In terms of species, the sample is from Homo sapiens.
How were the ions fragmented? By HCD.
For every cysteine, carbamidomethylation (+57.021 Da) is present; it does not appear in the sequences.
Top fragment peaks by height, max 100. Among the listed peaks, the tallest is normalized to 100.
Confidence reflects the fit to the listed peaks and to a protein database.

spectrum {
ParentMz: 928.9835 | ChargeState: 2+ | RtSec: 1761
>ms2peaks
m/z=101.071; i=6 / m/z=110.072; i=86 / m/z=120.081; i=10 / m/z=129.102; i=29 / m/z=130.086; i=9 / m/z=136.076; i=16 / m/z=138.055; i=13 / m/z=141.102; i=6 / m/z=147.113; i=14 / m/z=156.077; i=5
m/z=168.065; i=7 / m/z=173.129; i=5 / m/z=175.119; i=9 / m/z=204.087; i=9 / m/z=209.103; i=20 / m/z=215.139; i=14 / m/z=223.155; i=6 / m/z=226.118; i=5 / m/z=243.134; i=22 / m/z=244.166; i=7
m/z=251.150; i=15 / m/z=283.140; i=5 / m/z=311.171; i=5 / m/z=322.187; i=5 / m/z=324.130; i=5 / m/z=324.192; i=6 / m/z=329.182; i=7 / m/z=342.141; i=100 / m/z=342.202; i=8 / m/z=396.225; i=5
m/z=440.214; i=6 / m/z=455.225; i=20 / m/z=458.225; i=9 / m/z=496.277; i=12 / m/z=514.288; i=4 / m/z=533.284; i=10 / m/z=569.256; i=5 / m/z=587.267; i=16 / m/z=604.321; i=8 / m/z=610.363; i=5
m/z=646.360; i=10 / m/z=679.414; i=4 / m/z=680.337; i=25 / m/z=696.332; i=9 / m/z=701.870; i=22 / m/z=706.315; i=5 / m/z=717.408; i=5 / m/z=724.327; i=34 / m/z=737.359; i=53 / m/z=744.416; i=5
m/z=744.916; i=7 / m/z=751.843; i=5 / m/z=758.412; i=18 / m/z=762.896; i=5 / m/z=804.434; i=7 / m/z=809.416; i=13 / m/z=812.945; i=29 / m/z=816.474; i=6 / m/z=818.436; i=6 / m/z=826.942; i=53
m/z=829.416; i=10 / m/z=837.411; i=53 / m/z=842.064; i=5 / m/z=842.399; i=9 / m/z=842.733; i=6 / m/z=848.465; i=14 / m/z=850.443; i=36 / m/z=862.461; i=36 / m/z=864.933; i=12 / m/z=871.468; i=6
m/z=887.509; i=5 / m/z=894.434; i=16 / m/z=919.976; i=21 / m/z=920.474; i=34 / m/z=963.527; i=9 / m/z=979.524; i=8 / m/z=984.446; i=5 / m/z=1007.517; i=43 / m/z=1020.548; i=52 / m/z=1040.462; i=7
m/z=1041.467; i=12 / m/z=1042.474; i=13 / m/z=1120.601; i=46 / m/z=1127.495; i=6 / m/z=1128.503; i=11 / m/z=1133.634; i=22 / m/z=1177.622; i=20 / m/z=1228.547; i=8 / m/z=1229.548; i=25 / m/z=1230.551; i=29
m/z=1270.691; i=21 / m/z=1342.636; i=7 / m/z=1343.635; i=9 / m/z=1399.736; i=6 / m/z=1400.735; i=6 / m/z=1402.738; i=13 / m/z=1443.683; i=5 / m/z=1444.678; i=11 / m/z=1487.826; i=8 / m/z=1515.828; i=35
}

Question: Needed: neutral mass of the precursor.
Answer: 1855.952 Da, calculated as (m/z − 1.00728) × 2.

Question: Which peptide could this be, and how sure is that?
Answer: KAEEEHLGILGPQLHAD
Certainty: 99%

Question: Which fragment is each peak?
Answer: y3 = 342.141; y4 = 455.225; y6 = 680.337; y7 = 737.359; y8 = 850.443; y9 = 963.527; y10 = 1020.548; y11 = 1133.634; y12 = 1270.691; y13 = 1399.736; y15²⁺ = 829.416; y16²⁺ = 864.933; b3 = 329.182; b4 = 458.225; b5 = 587.267; b6 = 724.327; b7 = 837.411; b8 = 894.434; b9 = 1007.517; b10 = 1120.601; b11 = 1177.622; b13 = 1402.738; b13²⁺ = 701.870; b14 = 1515.828; b14²⁺ = 758.412; b15²⁺ = 826.942; b16²⁺ = 862.461; y3-H2O = 324.130; b3-H2O = 311.171; b4-H2O = 440.214; b5-H2O = 569.256; b6-H2O = 706.315; b15-NH3²⁺ = 818.436; a6 = 696.332; a7 = 809.416; a9 = 979.524; a14 = 1487.826; precursor-H2O²⁺ = 919.976; precursor-NH3²⁺ = 920.474; int(HA) = 209.103; int(HL-CO) = 223.155; int(PQ) = 226.118; int(HL) = 251.150; int(GPQ) = 283.140; int(LHA) = 322.187; int(LGPQ) = 396.225; Imm-Q = 101.071; Imm-H = 110.072; y13 13C = 1400.735

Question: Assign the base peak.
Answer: m/z 342.141 is identified as y3, representing the last 3 residues (HAD), charge 1+.

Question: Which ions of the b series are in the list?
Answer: b3, b4, b5, b6, b7, b8, b9, b10, b11, b13, b14, b15 and b16.